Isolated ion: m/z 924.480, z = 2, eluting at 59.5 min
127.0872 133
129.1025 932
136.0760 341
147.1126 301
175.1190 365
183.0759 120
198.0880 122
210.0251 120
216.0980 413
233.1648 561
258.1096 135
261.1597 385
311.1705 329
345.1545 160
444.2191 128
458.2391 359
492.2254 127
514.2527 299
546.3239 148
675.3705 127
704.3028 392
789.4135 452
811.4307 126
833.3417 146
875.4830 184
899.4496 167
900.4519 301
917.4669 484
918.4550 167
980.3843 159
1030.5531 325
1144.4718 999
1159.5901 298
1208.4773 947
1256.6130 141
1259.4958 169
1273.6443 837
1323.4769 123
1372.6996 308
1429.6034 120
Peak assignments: {"y1-H2O": 129.1025, "y1": 147.1126, "int(NT-H2O)": 198.0880, "int(NT)": 216.0980, "a2": 233.1648, "b2": 261.1597, "b4-H2O": 458.2391, "y5": 546.3239, "y6": 675.3705, "y7": 789.4135, "y8-H2O": 899.4496, "y8-NH3": 900.4519, "y8": 917.4669, "y9": 1030.5531, "y10": 1159.5901, "y11-NH3": 1256.6130, "y11": 1273.6443, "y12": 1372.6996}
Likeliest peptide: LFNTVNEIQNENTALK
Probability correct: 99%
Not ruled out: n/a
Elemental formula: C80H130N22O28; Bonds covered: 10 of 15; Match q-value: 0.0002; From protein: Fibrinogen C-terminal domain-containing protein (DPMN_186126, A0A9D4DLQ6); Protein's organism: Dreissena polymorpha; Measured neutral mass: 1846.945 Da; Residues the ladder does not order: L1-F2, N3-T4, N12-L15

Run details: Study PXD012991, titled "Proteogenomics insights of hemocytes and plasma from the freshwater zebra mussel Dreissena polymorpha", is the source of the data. Taxon: Dreissena polymorpha. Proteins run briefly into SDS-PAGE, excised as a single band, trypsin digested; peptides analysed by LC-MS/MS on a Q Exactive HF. Peptides were generated by digestion with trypsin.